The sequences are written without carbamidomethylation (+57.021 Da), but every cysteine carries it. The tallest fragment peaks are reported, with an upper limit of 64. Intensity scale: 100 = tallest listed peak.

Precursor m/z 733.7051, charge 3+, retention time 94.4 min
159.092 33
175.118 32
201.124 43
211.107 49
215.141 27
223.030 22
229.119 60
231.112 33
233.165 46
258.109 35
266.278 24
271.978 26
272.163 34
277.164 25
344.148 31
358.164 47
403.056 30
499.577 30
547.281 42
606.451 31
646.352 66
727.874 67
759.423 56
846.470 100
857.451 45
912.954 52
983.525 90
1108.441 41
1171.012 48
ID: (+42.01)-SVEQFINDQLHSIVGISDR (prob. 99%)
PTMs: acetylation on the N-terminus
Bond coverage: 9 of 18
Precursor neutral mass: 2198.093 Da
Order not shown by the fragments: S1-V2, F5-L10, G15-D18
What each peak is:
159.092 33 unassigned
175.118 32 y1
201.124 43 a2
211.107 49 b2-H2O
215.141 27 unassigned
223.030 22 unassigned
229.119 60 b2
231.112 33 unassigned
233.165 46 unassigned
258.109 35 internal EQ
266.278 24 unassigned
271.978 26 unassigned
272.163 34 unassigned
277.164 25 unassigned
344.148 31 unassigned
358.164 47 b3
403.056 30 unassigned
499.577 30 unassigned
547.281 42 y5
606.451 31 unassigned
646.352 66 y6
727.874 67 unassigned
759.423 56 y7
846.470 100 y8
857.451 45 y15²⁺
912.954 52 y16-NH3²⁺
983.525 90 y9
1108.441 41 unassigned
1171.012 48 unassigned

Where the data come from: enzyme=trypsin. MS/MS fragmentation: HCD.